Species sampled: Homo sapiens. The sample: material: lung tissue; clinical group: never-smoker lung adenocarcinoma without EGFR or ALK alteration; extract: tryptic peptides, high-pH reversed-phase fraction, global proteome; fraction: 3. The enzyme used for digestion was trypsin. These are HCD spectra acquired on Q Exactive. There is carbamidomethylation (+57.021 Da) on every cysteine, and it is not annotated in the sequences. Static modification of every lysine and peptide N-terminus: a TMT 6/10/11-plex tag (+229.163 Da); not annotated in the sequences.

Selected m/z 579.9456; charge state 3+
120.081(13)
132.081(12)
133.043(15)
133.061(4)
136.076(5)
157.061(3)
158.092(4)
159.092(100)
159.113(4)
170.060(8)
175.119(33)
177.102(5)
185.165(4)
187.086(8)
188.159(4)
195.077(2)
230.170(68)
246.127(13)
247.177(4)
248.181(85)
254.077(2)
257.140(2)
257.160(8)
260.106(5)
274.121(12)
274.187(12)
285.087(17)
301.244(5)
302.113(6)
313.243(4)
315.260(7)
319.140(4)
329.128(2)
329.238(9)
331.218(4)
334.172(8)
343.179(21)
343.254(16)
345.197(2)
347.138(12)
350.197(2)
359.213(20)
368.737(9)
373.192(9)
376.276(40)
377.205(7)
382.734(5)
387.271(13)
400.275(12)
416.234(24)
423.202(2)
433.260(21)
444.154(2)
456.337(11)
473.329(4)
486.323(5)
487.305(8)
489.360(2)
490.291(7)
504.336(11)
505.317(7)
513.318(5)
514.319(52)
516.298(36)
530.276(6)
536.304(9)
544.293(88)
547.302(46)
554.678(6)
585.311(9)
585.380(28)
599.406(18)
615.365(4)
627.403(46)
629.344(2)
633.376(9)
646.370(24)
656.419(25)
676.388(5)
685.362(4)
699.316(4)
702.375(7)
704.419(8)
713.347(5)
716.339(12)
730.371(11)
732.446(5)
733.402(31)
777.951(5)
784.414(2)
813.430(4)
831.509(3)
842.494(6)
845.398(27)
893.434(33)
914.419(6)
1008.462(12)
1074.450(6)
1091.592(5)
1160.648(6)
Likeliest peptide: EGQWDCSVCLVR (confidence 99%)
Modified residues: only the fixed ones | Formula: C70[13C]4H117N20[15N]O23S2 | Error: -1.6 ppm | Matched intensity: 47% | From protein: E3 SUMO-protein ligase RanBP2 (RANBP2, P49792)
Peaks accounted for: {"imm(C(cam))": 133.043, "y1-NH3": 158.092, "imm(W)": 159.092, "y1": 175.119, "whole tag": 230.170, "y2-NH3": 257.160, "y2": 274.187, "int. CSV-H2O": 329.128, "a1": 331.218, "int. CSV": 347.138, "b1": 359.213, "int. VCL": 373.192, "y3": 387.271, "b2": 416.234, "a3": 516.298, "y4-NH3": 530.276, "b3": 544.293, "y4": 547.302, "y5-NH3": 629.344, "y5": 646.370, "a4": 702.375, "b4-NH3": 713.347, "b4": 730.371, "y6": 733.402, "b5": 845.398, "y7": 893.434, "y8": 1008.462, "b7-H2O": 1074.450}